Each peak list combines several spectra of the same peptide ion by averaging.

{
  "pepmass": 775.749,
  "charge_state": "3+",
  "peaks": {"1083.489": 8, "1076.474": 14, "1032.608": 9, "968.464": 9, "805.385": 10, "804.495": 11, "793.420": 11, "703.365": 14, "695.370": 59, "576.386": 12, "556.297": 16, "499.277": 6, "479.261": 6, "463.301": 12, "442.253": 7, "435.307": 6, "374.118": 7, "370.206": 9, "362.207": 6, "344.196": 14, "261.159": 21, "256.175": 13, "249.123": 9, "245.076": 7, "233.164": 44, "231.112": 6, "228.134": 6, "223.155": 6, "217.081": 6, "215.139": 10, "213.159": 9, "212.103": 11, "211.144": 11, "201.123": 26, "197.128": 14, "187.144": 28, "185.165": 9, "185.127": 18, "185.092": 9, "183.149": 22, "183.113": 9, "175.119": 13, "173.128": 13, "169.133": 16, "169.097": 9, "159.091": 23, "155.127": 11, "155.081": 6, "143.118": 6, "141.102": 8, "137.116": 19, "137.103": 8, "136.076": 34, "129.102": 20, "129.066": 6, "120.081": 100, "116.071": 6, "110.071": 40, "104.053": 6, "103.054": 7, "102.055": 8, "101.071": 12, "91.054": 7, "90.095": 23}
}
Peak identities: 185.127: y1 | 370.206: y3 | 695.370: y6 | 968.464: y9 | 1083.489: y10 | 213.159: b2 | 463.301: b4 | 576.386: b5 | 804.495: b7 | 1032.608: b9 | 185.165: a2 | 435.307: a4 | 479.261: internal-HLID | 102.055: E immonium | 110.071: H immonium
Sequence: VLLHLIDIDPIDGTDPVENAR[Label:13C(6)15N(4)], 99%
Chemical formula: C96[13C]6H167N23[15N]4O34
Calculated mass: 2324.2251 Da
Organism: Escherichia coli
Order taken from the database: V1-L2, L3-H4, I6-D7, I8-D9, P10-I11, G13-D15, P16-E18, N19-A20

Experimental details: Material from Escherichia coli was analysed. Fragment ions were generated by HCD.